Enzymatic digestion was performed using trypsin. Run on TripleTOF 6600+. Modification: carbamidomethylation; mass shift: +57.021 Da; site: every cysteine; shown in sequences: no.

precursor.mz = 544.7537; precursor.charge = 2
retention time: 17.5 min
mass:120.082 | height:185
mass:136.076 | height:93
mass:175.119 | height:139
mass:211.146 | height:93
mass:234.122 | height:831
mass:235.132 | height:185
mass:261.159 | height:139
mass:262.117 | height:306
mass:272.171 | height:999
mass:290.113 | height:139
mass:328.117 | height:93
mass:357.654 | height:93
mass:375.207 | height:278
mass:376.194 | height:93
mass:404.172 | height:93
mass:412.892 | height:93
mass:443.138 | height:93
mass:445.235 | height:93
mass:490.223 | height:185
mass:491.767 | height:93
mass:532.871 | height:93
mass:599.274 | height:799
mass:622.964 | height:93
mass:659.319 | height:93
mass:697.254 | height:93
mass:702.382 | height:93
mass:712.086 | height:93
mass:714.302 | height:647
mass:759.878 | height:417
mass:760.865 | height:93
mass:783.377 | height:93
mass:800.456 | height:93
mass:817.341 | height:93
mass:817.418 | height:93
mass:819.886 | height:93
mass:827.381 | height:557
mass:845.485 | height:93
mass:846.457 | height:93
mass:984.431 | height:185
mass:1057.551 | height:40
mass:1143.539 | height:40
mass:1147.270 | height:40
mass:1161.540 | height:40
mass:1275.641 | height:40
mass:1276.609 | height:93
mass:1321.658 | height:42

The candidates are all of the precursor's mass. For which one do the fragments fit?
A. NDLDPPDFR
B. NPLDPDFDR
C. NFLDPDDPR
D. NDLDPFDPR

Answer: C
Matched b and y ions by option: 1 for A, 1 for B, 10 for C and 3 for D.

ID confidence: confident
Peaks accounted for: imm F = 120.082, y1 = 175.119, a2 = 234.122, internal FL = 261.159, b2 = 262.117, y2 = 272.171, y6++ = 357.654, b3 = 375.207, internal DPDD = 443.138, b4 = 490.223, y5 = 599.274, y6 = 714.302, b7 = 817.341, y7 = 827.381